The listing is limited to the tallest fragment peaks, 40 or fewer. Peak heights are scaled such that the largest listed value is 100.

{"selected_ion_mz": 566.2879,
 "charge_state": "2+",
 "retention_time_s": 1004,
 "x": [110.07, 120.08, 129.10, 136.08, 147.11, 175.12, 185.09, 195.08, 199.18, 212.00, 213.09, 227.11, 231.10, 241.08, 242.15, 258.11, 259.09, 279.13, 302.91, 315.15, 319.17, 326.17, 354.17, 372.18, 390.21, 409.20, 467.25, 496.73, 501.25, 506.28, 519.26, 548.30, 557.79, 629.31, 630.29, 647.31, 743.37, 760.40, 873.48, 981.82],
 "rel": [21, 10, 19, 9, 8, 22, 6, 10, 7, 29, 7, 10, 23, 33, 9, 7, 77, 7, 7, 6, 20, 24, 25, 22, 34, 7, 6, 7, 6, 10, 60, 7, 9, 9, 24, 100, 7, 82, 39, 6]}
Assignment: EEILQEAGSR
ID confidence: 99%
Chemical formula: C46H78N14O19; Monoisotopic mass: 1130.5568 Da; Precursor mass error: +4.0 ppm; Matched intensity: 73%; Cleavages seen: 7 of 9; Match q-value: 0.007; Protein's organism: Homo sapiens; Observed mass: 1130.561 Da; Cleavage: one end was not made by the enzyme; Residues the ladder does not order: G8-S9
Assignments:
175.12: y1
231.10: a2
241.08: b2-H2O
242.15: int(LQ)
258.11: int(QE)
259.09: b2
315.15: y6-H2O 2+
319.17: y3
354.17: b3-H2O
372.18: b3
390.21: y4
467.25: b4-H2O
501.25: y5-H2O
519.26: y5
629.31: y6-H2O
630.29: y6-NH3
647.31: y6
743.37: y7-NH3
760.40: y7
873.48: y8

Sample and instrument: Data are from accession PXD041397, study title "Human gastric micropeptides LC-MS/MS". This sample is of Homo sapiens origin. Tissue powder lysed in urea/thiourea buffer, ultrafiltration (3-10 kDa and <3 kDa fractions), trypsin digestion, C18 nanoLC, Orbitrap data-dependent MS/MS. The enzyme used for digestion was trypsin. Source instrument: Orbitrap Fusion Lumos.